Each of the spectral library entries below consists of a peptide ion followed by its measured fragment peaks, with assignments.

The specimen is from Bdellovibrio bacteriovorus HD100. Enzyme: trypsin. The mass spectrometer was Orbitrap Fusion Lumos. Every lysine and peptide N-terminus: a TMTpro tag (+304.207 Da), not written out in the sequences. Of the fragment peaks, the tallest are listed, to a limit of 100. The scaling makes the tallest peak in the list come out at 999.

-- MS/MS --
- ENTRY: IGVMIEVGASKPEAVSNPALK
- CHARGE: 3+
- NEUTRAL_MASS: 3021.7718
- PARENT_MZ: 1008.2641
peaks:
226.81=45
226.83=236
230.17=208
232.18=55
298.14=27 [int(PEA)]
305.21=256 [whole tag]
370.17=23 [int(SNPA)]
374.17=25 [int(MIE)]
388.29=165
390.30=196 [a1]
397.21=30 [int(PEAV)]
405.31=21
418.30=519 [b1]
450.32=29
451.32=599 [y1]
475.32=187 [b2]
520.34=31 [int(SK)]
546.39=97 [a3]
564.40=344 [y2]
572.36=21
573.36=27
574.39=428 [b3]
591.38=26 [int(ASK)]
620.41=20
635.44=58 [y3]
648.40=54 [int(GASK)]
665.39=24 [y10++]
665.88=25
677.43=21 [a4]
705.43=406 [b4]
731.49=41
732.49=999 [y4]
747.47=33
766.37=21
779.45=19
790.52=33 [a5]
818.51=283 [b5]
833.51=130
838.51=220 [b11-H2O++]
846.54=162 [y5]
847.51=550 [b11++]
881.54=102 [y11++]
925.05=109 [y12++]
933.57=367 [y6]
947.56=377 [b6]
960.56=220 [b13++]
989.08=120 [y14++]
989.59=169 [y14++ iso1]
996.08=156 [b14++]
1002.59=174 [precursor-NH3+++]
1032.63=158 [y7]
1045.61=148 [b15++]
1046.62=342 [b7]
1089.63=115
1103.65=261 [b8]
1137.14=49 [b17-H2O++]
1146.15=181 [b17++]
1160.18=51
1174.68=146 [b9]
1216.69=40 [y18-NH3++]
1225.20=50 [y18++]
1225.70=98 [y18++ iso1]
1230.20=44 [b19++]
1230.69=95 [b19++ iso1]
1261.71=94 [b10]
1276.72=49
1278.74=85
1287.24=71
1303.25=42 [y20++]
1303.75=116 [y20++ iso1]
1312.75=39 [y10-NH3]
1329.77=579 [y10]
1360.29=43
1397.31=46
1431.33=134
1516.86=20
1517.86=26
1532.89=21
1533.89=32
1534.88=41
1536.89=44
1538.90=43
1539.90=47
1673.94=23
1676.00=31 [b11-H2O]
1694.01=73 [b11]
1762.01=23
1818.01=26
1821.02=19
1919.10=19
1920.13=28
1935.10=19
1977.16=34 [y14]
2131.16=21
2133.13=21
2136.17=24
2291.30=22 [b17]
2708.52=18
2713.52=26
2981.58=59
Reliability: secure